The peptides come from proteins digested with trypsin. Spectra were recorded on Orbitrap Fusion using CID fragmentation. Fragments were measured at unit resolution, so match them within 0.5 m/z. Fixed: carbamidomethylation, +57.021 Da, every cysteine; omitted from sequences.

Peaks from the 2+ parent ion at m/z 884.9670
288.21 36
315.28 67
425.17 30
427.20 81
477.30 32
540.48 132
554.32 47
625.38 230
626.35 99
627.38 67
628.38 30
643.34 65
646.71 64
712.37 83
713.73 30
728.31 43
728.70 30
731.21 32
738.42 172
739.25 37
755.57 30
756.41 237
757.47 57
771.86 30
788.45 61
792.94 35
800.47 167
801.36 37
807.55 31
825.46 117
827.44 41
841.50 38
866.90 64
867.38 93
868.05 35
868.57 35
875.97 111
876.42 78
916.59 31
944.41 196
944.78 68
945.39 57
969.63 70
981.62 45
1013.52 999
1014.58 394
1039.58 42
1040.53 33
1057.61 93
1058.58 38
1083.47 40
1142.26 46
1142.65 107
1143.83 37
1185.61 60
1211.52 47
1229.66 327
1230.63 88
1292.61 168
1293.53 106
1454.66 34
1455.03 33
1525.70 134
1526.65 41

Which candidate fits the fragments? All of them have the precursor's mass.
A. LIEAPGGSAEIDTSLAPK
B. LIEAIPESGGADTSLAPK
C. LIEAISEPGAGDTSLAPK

Candidate C. In terms of matched b and y ions, the counts are 6 for A, 9 for B and 15 for C.

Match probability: 99%
Identified fragments: 315.28 is y3, 427.20 is b4, 540.48 is b5, 728.31 is a7, 731.21 is y7, 738.42 is b7-18, 739.25 is b7-18 13C, 756.41 is b7, 757.47 is b7 13C, 771.86 is y16(2+), 788.45 is y8, 825.46 is a8, 841.50 is y9-18, 875.97 is p-18(2+), 916.59 is y10, 981.62 is b10, 1013.52 is y11, 1014.58 is y11 13C, 1142.65 is y12, 1143.83 is y12 13C, 1211.52 is y13-18, 1229.66 is y13, 1230.63 is y13 13C, 1454.66 is b15, 1525.70 is b16, 1526.65 is b16 13C